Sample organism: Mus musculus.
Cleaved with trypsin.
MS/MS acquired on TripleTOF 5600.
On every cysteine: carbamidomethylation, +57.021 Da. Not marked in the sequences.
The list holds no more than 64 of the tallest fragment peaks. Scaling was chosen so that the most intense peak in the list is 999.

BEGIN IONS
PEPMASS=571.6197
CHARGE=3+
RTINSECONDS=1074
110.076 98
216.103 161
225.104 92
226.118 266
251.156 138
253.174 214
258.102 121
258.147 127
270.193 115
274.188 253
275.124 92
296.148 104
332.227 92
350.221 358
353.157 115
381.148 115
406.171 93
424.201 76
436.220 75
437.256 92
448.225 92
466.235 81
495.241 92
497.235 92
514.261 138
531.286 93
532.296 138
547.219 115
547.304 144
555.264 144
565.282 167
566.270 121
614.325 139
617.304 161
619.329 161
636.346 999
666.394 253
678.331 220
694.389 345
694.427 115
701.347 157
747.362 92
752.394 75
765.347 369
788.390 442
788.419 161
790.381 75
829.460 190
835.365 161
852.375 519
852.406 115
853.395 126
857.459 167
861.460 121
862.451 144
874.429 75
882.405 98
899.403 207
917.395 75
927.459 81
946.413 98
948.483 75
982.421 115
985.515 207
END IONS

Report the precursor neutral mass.
Result 1711.837 Da; calc: (m/z − 1.00728) × 3.

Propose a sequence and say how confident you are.
1) VLHSQAPQSSM(ox)QEVR - almost certain, 99%

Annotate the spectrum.
274.19	y2
531.29	y4
678.33	y5
765.35	y6
852.38	y7
350.22	b3
437.26	b4
636.35	b6
861.46	b8
948.48	b9
514.26	y4-NH3
614.33	y5-CH4SO
788.39	y7-CH4SO
835.37	y7-NH3
566.27	y10-NH3²⁺
547.30	b5-H2O
619.33	b6-NH3
466.24	b9-NH3²⁺
353.16	internal HSQ
547.22	internal PQSSM(ox)

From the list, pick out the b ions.
b3, b4, b6, b8 and b9.

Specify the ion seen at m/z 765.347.
That peak, m/z 765.347, is y6: the last 6 residues (SMQEVR), charge 1+.

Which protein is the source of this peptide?
AarF domain-containing protein kinase 1 (Adck1, Q9D0L4), residues 117 to 131.